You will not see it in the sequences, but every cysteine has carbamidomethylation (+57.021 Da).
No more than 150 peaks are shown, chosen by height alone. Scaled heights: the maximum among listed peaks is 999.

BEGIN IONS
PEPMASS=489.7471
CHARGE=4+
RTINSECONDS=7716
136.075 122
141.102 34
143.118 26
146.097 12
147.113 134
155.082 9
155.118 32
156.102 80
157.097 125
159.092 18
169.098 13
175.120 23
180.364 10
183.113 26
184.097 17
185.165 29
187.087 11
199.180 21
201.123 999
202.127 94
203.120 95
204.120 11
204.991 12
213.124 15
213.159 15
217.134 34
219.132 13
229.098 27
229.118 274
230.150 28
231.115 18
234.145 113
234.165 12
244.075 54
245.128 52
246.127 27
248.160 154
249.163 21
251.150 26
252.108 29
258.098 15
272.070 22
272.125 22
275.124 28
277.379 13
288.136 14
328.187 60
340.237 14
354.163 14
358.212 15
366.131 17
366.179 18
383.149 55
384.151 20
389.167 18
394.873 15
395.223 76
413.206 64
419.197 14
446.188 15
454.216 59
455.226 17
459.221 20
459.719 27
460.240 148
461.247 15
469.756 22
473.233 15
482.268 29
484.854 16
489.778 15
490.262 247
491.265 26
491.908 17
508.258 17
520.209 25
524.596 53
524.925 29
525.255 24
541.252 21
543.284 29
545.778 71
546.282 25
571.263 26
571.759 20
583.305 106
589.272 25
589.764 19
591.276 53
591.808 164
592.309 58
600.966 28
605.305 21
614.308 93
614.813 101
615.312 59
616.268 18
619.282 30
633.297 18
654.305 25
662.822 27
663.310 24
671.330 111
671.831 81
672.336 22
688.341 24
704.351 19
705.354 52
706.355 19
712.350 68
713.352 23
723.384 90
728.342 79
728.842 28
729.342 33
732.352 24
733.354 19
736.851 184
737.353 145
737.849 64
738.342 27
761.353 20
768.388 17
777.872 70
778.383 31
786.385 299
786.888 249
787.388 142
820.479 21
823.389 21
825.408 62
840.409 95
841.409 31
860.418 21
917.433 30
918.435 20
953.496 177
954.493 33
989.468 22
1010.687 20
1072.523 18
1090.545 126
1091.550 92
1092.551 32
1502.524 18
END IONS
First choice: GVDIVMNHHLQETSFTK
Assignment confidence: confident
Mods: none | Formula: C85H134N24O27S | Intensity explained: 44% | Bond coverage: 14 of 16 | Protein's organism: Homo sapiens | Stretches of unproven order: G1-V2, T13-S14
Assigned peaks:
mz,ion
147.113,y1
157.097,b2
230.150,y2-H2O
248.160,y2
249.163,y2 M+1
272.125,b3
328.187,int(VDI)
383.149,int(MNH)
384.151,int(MNH) M+1
389.167,int(NHH)
395.223,y3
446.188,int(QETS)
520.209,int(MNHH)
524.596,y13³⁺
545.778,y9²⁺
546.282,y9²⁺ M+1
583.305,y5
605.305,y10-H2O²⁺
614.308,y10²⁺
614.813,y10²⁺ M+1
615.312,y10²⁺ M+2
662.822,y11-NH3²⁺
671.330,y11²⁺
671.831,y11²⁺ M+1
672.336,y11²⁺ M+2
712.350,y6
713.352,y6 M+1
728.342,y12-NH3²⁺
728.842,y12-NH3²⁺ M+1
729.342,y12-NH3²⁺ M+2
736.851,y12²⁺
737.353,y12²⁺ M+1
737.849,y12²⁺ M+2
777.872,y13-NH3²⁺
786.385,y13²⁺
786.888,y13²⁺ M+1
787.388,y13²⁺ M+2
823.389,y7-NH3
840.409,y7
841.409,y7 M+1
953.496,y8
954.493,y8 M+1
1090.545,y9
1091.550,y9 M+1
1092.551,y9 M+2

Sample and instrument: Source organism: Homo sapiens. Sample details: material: peripheral blood mononuclear cell nuclear extract; treatment: none (nuclear proteome); extract: nuclear extract, FASP digest; method: label-free, UPS2 spike-in. These are HCD spectra.